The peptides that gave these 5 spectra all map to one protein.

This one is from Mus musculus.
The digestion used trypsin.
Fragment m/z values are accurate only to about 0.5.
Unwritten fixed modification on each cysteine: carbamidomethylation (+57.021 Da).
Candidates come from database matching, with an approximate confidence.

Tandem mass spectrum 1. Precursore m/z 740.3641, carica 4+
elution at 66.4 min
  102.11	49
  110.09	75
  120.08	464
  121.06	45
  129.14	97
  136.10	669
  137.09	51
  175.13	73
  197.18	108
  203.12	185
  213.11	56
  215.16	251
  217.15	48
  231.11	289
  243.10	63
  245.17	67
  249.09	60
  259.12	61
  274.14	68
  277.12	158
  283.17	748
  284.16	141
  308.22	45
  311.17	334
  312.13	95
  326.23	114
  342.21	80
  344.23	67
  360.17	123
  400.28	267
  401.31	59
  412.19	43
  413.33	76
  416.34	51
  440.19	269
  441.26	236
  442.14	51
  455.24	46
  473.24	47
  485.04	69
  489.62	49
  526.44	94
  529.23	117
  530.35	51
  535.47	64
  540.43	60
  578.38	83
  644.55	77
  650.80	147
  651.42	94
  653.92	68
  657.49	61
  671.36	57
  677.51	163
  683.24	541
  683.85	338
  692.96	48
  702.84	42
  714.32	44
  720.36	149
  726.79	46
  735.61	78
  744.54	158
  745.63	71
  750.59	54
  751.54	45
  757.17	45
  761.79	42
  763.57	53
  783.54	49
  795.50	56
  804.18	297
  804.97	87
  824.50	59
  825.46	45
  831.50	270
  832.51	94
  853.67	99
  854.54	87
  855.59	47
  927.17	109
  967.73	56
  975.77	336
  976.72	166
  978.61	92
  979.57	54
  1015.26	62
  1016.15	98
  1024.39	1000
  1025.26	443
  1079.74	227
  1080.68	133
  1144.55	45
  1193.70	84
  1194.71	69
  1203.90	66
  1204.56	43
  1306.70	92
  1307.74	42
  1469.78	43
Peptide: YFEITEEPPFVHYLNTFSSKEPQR (confidence 99%)
Interpreted peaks: 110.09: H immonium; 120.08: F immonium; 136.10: Y immonium; 175.13: y1+; 283.17: a2+; 311.17: b2+; 400.28: y3+; 401.31: y3+ M+1; 412.19: a3+; 416.34: y7++; 440.19: b3+; 529.23: y4+; 530.35: y4+ M+1; 540.43: y9++; 650.80: y16+++; 653.92: y11++; 657.49: y5+; 683.24: y17+++; 735.61: y12++; 744.54: y6+; 783.54: b6+; 804.18: y13++; 831.50: y7+; 832.51: y7+ M+1; 853.67: y14++; 927.17: y15++; 975.77: y16++; 978.61: y8+; 979.57: y8+ M+1; 1024.39: y17++; 1079.74: y9+ or y18-H2O++; 1193.70: y10+; 1306.70: y11+; 1307.74: y11+ M+1; 1469.78: y12+

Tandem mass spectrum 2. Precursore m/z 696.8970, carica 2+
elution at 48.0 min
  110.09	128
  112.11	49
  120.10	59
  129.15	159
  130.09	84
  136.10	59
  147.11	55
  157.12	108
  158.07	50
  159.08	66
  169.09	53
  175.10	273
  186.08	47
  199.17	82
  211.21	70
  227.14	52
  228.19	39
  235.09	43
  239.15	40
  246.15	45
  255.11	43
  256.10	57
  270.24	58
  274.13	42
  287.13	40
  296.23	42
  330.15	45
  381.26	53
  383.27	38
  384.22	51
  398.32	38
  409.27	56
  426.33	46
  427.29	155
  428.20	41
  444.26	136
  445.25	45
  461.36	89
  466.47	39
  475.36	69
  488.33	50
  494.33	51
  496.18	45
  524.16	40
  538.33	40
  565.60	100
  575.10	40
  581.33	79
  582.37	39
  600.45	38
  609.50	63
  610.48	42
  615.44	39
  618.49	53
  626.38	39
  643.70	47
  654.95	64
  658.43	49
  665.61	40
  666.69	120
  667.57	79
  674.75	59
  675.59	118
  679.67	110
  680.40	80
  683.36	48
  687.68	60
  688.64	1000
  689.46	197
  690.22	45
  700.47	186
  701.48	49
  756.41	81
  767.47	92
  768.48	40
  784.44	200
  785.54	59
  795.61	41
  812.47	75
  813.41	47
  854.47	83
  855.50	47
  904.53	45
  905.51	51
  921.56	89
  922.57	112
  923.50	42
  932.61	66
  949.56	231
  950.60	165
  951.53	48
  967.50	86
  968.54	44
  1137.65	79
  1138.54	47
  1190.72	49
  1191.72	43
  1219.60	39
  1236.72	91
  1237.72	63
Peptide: RVGILSWHPTAR (confidence 99%)
Interpreted peaks: 110.09: H immonium; 129.15: a1+; 157.12: y1-H2O+; 159.08: W immonium; 175.10: y1+; 239.15: b2-NH3+; 246.15: y2+; 296.23: b3-NH3+; 330.15: y3-NH3+; 398.32: a4+; 409.27: b4-NH3+; 426.33: b4+; 427.29: y4-NH3+; 428.20: y4-NH3+ M+1; 444.26: y4+; 445.25: y4+ M+1; 581.33: y5+; 582.37: y5+ M+1; 626.38: b6+; 767.47: y6+; 768.48: y6+ M+1; 812.47: b7+; 813.41: b7+ M+1; 854.47: y7+; 855.50: y7+ M+1; 921.56: a8+; 932.61: b8-NH3+; 949.56: b8+; 950.60: b8+ M+1; 967.50: y8+; 968.54: y8+ M+1; 1137.65: y10+; 1138.54: y10+ M+1; 1190.72: a11+; 1236.72: y11+; 1237.72: y11+ M+1

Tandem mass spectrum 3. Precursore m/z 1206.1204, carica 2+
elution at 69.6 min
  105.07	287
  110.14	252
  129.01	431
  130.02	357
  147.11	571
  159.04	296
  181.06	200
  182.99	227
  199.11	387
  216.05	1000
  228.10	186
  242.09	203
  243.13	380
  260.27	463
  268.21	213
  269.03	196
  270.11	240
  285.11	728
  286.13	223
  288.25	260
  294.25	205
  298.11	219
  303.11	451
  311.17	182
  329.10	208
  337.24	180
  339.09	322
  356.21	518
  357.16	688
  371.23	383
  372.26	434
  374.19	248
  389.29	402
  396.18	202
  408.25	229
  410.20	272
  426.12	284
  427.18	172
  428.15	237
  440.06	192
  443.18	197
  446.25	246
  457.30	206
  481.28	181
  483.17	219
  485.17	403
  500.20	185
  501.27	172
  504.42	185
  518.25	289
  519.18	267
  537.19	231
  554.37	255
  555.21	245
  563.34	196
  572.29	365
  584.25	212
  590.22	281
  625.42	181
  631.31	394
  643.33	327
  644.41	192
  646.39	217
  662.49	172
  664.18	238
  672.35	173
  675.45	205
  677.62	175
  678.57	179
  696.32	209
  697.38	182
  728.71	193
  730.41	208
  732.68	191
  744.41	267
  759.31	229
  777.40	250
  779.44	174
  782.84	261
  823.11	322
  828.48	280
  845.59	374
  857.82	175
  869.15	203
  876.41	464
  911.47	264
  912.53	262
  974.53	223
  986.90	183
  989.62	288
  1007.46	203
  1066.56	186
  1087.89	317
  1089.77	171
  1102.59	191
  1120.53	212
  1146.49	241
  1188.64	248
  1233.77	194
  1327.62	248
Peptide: SQSASEAPLSQHTLETLLEEIK (confidence 99%)
Interpreted peaks: 110.14: H immonium; 129.01: y1-H2O+; 147.11: y1+; 199.11: b2-NH3+; 216.05: b2+; 242.09: y2-H2O+; 260.27: y2+; 285.11: b3-H2O+; 303.11: b3+; 356.21: b4-H2O+; 357.16: b4-NH3+; 374.19: b4+; 389.29: y3+; 443.18: b5-H2O+; 518.25: y4+; 572.29: b6-H2O+; 590.22: b6+; 631.31: y5+; 643.33: b7-H2O+; 730.41: a8+; 744.41: y6+; 828.48: y7-NH3+; 845.59: y7+; 876.41: y15++; 911.47: y16++; 974.53: y8+; 1087.89: y9+; 1188.64: y10+

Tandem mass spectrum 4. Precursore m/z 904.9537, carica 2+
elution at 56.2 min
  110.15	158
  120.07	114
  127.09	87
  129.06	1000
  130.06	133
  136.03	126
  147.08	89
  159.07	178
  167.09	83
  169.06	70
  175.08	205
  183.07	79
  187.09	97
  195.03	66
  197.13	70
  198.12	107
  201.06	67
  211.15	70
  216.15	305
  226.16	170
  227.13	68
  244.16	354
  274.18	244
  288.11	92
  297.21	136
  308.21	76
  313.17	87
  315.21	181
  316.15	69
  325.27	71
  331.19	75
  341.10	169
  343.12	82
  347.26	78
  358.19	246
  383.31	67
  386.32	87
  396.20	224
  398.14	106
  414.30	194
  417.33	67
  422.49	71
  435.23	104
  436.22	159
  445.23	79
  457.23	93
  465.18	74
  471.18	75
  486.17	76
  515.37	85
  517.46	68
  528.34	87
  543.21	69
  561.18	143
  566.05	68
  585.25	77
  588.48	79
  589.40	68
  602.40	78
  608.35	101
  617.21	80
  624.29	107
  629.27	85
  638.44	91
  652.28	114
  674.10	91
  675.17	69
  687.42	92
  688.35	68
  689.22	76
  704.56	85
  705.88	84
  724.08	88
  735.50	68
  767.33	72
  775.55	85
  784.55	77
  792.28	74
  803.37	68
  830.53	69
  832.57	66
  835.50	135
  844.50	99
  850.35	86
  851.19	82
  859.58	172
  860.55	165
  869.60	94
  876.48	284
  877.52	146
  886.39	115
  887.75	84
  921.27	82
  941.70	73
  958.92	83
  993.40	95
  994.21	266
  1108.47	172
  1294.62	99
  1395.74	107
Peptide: VSKVTWDSAFCAVNPK (confidence 99%)
Interpreted peaks: 120.07: F immonium; 129.06: y1-H2O+; 147.08: y1+; 169.06: b2-H2O+; 187.09: b2+; 226.16: y2-H2O+; 244.16: y2+; 297.21: b3-H2O+; 315.21: b3+; 358.19: y3+; 386.32: a4+; 396.20: b4-H2O+; 414.30: b4+; 457.23: y4+; 515.37: b5+; 528.34: y5+; 688.35: y6+; 835.50: y7+; 886.39: b8-NH3+; 993.40: y9+; 1108.47: y10+; 1294.62: y11+; 1395.74: y12+

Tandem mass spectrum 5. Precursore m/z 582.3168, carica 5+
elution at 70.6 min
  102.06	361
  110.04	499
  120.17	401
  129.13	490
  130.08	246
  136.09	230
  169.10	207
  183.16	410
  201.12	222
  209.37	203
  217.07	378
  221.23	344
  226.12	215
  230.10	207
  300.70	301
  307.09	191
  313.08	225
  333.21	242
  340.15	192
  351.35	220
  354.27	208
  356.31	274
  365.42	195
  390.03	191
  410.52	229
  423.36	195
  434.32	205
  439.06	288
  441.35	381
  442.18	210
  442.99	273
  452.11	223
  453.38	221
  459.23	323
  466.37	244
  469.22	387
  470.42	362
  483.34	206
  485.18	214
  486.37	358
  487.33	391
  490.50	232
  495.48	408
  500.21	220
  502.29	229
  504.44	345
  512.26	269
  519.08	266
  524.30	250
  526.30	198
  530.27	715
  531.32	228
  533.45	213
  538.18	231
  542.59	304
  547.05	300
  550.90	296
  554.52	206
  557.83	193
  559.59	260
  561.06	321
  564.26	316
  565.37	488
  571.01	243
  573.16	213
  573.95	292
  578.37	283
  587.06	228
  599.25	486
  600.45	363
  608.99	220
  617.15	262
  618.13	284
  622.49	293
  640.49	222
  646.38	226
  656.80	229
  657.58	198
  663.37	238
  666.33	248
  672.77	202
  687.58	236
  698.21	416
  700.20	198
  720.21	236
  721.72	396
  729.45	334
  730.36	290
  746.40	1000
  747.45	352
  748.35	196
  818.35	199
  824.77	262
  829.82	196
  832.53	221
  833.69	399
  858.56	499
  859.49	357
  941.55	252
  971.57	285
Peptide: RSQSASEAPLSQHTLETLLEEIKALR (confidence 99%)
Interpreted peaks: 110.04: H immonium; 129.13: a1+; 226.12: b2-H2O+; 230.10: b4++; 459.23: b4+; 486.37: y8++; 487.33: y4+; 502.29: a5+; 512.26: b5-H2O+; 530.27: b5+; 531.32: b5+ M+1; 557.83: b11++; 600.45: y5+; 721.72: y19+++; 729.45: y6+; 746.40: b7+; 747.45: b7+ M+1; 833.69: y14++; 858.56: y7+; 971.57: y8+

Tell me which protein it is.
Coronin-6 (Coro6, Q920M5).

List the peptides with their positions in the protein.
VSKVTWDSAFCAVNPK (30-45), RVGILSWHPTAR (133-144), YFEITEEPPFVHYLNTFSSKEPQR (293-316), RSQSASEAPLSQHTLETLLEEIKALR (421-446), SQSASEAPLSQHTLETLLEEIK (422-443).

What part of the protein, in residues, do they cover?
That is 78 of 471 residues, so 17%.